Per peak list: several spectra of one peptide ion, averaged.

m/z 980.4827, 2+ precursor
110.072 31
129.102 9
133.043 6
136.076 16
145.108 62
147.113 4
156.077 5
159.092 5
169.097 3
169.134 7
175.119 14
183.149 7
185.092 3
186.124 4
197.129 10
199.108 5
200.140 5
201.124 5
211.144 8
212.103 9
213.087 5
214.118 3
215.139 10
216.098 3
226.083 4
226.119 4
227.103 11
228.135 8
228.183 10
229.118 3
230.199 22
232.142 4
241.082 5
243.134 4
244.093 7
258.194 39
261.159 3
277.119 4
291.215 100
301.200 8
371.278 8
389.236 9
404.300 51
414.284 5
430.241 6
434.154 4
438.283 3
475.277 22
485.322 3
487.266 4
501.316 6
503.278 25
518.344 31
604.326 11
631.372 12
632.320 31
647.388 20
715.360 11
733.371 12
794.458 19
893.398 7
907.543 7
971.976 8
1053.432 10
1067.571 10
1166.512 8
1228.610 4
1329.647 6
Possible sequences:
* (+144.10)-LMNETC(+57.02)C(+57.02)LFENIK(+144.10) | 0.99
Elemental formula: C78[13C]6H138N20[15N]2O25S3 | Monoisotopic mass: 1958.9508 Da | Bonds covered: 12 of 12 | From protein: GMP synthase [glutamine-hydrolyzing] (GMPS, Q8IJR9) | Position in protein: 148-160 | Species: Plasmodium falciparum
Labelled peaks: 291.22: y1 | 145.11: intact tag | 404.30: y2 | 258.19: b1 | 632.32: b4 | 518.34: y3 | 503.28: b3 | 230.20: a1 | 647.39: y4 | 794.46: y5 | 733.37: b5 | 604.33: a4 | 715.36: b5-H2O | 1053.43: b7 | 1067.57: y7 | 389.24: b2 | 1166.51: b8 | 228.14: internal NI | 971.98: precursor-NH3^2 | 244.09: internal NE | 893.40: b6 | 907.54: y6 | 501.32: y3-NH3 | 133.04: imm. C(cam) | 200.14: internal NI-CO | 277.12: internal FE | 226.08: internal NE-H2O | 434.15: internal C(+57.02)C(+57.02)L | 216.10: internal NE-CO | 261.16: internal LF

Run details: Organism of origin: Plasmodium falciparum. The experiment used HCD for fragmentation.